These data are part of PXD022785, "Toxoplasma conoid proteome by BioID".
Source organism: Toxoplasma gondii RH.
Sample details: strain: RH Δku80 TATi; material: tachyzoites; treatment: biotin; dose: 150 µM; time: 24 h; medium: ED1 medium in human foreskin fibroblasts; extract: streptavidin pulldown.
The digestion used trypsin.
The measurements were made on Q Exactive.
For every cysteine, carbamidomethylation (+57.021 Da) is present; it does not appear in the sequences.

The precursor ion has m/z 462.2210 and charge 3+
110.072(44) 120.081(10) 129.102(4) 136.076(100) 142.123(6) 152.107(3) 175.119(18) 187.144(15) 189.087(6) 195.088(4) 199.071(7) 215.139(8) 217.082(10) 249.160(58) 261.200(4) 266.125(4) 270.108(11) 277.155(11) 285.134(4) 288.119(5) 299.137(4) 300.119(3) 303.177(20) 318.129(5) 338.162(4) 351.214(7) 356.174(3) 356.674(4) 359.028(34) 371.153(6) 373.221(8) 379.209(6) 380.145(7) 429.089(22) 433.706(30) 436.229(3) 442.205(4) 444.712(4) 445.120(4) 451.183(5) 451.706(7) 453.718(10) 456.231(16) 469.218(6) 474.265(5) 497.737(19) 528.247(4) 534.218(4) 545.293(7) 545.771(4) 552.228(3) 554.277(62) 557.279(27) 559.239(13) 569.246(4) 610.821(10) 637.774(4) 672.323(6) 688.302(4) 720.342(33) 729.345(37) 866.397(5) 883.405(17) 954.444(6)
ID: LTDTAYYTGSHR
Est. probability: 99%
Not ruled out: none found
Chemical formula: C60H89N17O21
Calculated mass: 1383.6419 Da
Explained intensity: 39%
Bonds covered: 8 of 11
From protein: Doublecortin domain-containing protein (DCX, B6KAS6)
Protein positions: 76-87
Taxon: Toxoplasma gondii
Measured neutral mass: 1383.641 Da
Peak annotations: imm H 110.072; imm Y 136.076; y1 175.119; a2 187.144; b2 215.139; internal DTA-H2O 270.108; internal DTA 288.119; internal TDT-H2O 300.119; internal TDT 318.129; y7++ 442.205; internal DTAY 451.183; y4 456.231; y9++ 528.247; y5 557.279; y6 720.342; y7 883.405; y8 954.444